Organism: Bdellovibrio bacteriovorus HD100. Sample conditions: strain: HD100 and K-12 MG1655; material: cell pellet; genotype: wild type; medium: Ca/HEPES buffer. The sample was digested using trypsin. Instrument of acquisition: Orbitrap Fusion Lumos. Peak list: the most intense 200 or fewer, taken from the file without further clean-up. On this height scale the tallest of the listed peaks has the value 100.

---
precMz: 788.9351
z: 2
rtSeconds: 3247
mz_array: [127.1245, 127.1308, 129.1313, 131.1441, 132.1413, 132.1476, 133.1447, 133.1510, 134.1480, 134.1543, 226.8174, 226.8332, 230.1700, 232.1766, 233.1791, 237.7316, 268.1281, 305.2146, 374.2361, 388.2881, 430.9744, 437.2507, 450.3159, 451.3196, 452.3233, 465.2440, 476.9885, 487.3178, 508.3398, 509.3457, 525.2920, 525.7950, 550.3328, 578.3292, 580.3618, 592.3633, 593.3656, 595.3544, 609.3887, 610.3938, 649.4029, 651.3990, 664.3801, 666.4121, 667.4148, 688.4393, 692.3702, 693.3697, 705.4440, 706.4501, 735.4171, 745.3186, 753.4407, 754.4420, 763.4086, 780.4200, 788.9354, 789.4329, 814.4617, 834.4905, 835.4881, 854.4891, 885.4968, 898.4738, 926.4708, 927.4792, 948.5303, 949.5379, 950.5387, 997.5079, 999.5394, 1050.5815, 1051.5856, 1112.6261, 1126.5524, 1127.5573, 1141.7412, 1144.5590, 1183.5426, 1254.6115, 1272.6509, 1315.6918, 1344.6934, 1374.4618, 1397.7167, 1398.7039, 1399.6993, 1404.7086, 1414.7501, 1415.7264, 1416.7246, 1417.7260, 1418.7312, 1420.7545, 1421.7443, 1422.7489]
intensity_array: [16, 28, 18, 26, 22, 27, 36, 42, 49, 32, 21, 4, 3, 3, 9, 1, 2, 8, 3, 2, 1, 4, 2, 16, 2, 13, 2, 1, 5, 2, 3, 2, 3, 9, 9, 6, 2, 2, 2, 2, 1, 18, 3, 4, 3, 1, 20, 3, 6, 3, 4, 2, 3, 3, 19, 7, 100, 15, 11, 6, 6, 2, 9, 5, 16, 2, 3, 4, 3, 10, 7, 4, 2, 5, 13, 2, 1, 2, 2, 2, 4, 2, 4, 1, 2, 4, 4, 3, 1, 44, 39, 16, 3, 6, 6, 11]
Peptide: [+304.2071]-C[+57.0215]LNAYAEK[+304.2071] (confident)
PTMs: a TMTpro tag on the N-terminus, carbamidomethylation on C1 and a TMTpro tag on K8 | Precursor error: -1.2 ppm | Backbone bonds with an ion: 7 of 7 | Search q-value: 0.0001 | Protein: Large ribosomal subunit protein uL10 (rplJ, Q6MJ05) | Location: 160-167 | Species: Bdellovibrio bacteriovorus | Residues whose order the peaks leave open: none
Explained peaks:
* 127.1245 = reporter
* 127.1308 = reporter
* 129.1313 = reporter
* 131.1441 = reporter
* 132.1413 = reporter
* 132.1476 = reporter
* 133.1447 = reporter
* 133.1510 = reporter
* 134.1480 = reporter
* 134.1543 = reporter
* 305.2146 = tag ion
* 437.2507 = a1
* 451.3196 = y1
* 452.3233 = y1 M+1
* 465.2440 = b1
* 550.3328 = a2
* 578.3292 = b2
* 580.3618 = y2
* 651.3990 = y3
* 664.3801 = a3
* 692.3702 = b3
* 693.3697 = b3 M+1
* 735.4171 = a4
* 763.4086 = b4
* 780.4200 = precursor-NH3 2+
* 788.9354 = precursor 2+
* 789.4329 = precursor 2+ M+1
* 814.4617 = y4
* 885.4968 = y5
* 898.4738 = a5
* 926.4708 = b5
* 927.4792 = b5 M+1
* 997.5079 = b6
* 999.5394 = y6
* 1112.6261 = y7
* 1126.5524 = b7
* 1127.5573 = b7 M+1
Looks chimeric with: [+304.2071]-SLSIENTPSTSSTSGTGK[+304.2071], 3+, precursor 788.09. Ions: y2 508.3398, b3 592.3633, y3 609.3887, y4 666.4121, b4 705.4440, y5 753.4407, b5 834.4905, y6 854.4891, b6 948.5303, b11 1421.7443